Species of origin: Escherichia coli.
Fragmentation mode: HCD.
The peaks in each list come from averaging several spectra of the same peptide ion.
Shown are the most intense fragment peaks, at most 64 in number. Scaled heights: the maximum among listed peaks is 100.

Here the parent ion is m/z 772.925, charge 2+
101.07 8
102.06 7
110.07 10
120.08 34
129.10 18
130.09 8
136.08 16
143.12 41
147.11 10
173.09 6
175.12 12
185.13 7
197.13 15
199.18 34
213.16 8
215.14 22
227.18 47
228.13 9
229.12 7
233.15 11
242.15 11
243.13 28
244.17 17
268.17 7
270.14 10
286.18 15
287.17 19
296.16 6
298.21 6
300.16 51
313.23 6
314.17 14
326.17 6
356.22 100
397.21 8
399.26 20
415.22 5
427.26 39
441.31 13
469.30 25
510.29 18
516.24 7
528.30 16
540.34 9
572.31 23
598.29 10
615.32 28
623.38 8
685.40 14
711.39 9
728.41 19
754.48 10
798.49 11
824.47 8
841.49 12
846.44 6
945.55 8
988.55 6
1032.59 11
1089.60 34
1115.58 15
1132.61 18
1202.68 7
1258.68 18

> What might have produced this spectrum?
AVEIGSFLLGRDPK(carb) (95%)

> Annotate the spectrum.
102.06 = immonium E, 120.08 = immonium F, 143.12 = a2, 173.09 = y1-17, 270.14 = y2-17, 287.17 = y2, 300.16 = b3, 598.29 = y5-17, 615.32 = y5, 728.41 = y6, 824.47 = y7-17, 841.49 = y7, 988.55 = y8, 1115.58 = y10-17, 1132.61 = y10, 1258.68 = b12